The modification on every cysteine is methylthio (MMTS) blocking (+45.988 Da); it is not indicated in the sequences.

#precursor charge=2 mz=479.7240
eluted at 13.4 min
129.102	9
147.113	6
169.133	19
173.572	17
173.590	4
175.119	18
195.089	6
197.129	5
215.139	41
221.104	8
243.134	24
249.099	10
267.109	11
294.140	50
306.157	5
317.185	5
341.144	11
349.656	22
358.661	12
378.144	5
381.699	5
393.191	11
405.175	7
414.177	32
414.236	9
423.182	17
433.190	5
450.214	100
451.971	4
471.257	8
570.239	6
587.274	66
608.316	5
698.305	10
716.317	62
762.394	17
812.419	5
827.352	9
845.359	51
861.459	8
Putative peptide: IEEHGSMR
Certainty: confident, 99%
Chemical formula: C38H63N13O14S
Calculated mass: 957.4338 Da
Precursor error: -0.4 ppm
Cleavages seen: 7 of 7
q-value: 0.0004
Measured neutral mass: 957.433 Da
Identified fragments: 175.12 is y1 | 195.09 is internal HG | 215.14 is a2 | 243.13 is b2 | 249.10 is internal EH-H2O | 267.11 is internal EH | 294.14 is y5²⁺ | 306.16 is y2 | 349.66 is y6-H2O²⁺ | 358.66 is y6²⁺ | 393.19 is y3 | 414.18 is y7-H2O²⁺ | 423.18 is y7²⁺ | 433.19 is y4-NH3 | 450.21 is y4 | 570.24 is y5-NH3 | 587.27 is y5 | 698.31 is y6-H2O | 716.32 is y6 | 827.35 is y7-H2O | 845.36 is y7

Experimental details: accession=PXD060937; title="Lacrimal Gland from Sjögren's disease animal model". Organism(s): Mus musculus. Sample details: material: lacrimal gland; strain: BALB/c; health: healthy control; time: 38 weeks of age; extract: urea lysate, S-Trap tryptic digest. Digestion enzyme: trypsin. These are HCD spectra acquired on Orbitrap Fusion ETD.